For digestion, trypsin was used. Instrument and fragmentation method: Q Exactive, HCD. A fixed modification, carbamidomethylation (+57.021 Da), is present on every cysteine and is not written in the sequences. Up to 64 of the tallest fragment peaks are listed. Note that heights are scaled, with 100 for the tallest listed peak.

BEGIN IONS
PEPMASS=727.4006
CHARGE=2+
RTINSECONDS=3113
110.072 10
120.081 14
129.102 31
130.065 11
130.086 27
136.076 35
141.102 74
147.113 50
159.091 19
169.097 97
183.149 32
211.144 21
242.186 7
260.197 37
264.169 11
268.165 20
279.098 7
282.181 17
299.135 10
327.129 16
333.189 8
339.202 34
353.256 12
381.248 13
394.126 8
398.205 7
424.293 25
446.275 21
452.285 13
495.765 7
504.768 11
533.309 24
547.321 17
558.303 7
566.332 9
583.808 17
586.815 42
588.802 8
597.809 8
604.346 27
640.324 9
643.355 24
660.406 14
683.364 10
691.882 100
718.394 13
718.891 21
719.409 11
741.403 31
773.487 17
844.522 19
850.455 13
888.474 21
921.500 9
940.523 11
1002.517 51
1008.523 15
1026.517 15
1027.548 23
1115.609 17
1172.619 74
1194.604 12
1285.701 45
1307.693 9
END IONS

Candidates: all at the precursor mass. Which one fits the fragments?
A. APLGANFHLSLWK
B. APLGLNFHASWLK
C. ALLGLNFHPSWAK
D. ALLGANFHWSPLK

B, namely APLGLNFHASWLK. Matched b and y ions: 18 for A, 27 for B, 3 for C and 6 for D.

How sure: confident, 99%
Peaks accounted for:
* 110.07 = Imm-H
* 120.08 = Imm-F
* 129.10 = y1-H2O
* 130.09 = y1-NH3
* 141.10 = a2
* 147.11 = y1
* 159.09 = Imm-W
* 169.10 = b2
* 183.15 = internal PL-CO
* 211.14 = internal PL
* 242.19 = y2-H2O
* 260.20 = y2
* 264.17 = b3-H2O
* 268.17 = internal PLG
* 282.18 = b3
* 339.20 = b4
* 381.25 = internal PLGL
* 424.29 = a5
* 446.28 = y3
* 452.29 = b5
* 495.77 = b10-H2O 2+
* 504.77 = b10 2+
* 533.31 = y4
* 558.30 = y9 2+
* 566.33 = b6
* 586.82 = y10 2+
* 588.80 = b11-H2O 2+
* 597.81 = b11 2+
* 604.35 = y5
* 643.36 = y11 2+
* 683.36 = y12-NH3 2+
* 691.88 = y12 2+
* 718.39 = prec-H2O 2+
* 718.89 = prec-NH3 2+
* 741.40 = y6
* 850.46 = b8
* 888.47 = y7
* 921.50 = b9
* 1002.52 = y8
* 1008.52 = b10
* 1115.61 = y9
* 1172.62 = y10
* 1194.60 = b11
* 1285.70 = y11
* 1307.69 = b12
Likely co-fragmented peptide: YDDSQALLTITGR [z=2] - b2 279.10, y3 333.19, b3 394.13, y5 547.32, y6 660.41, y7 773.49, y8 844.52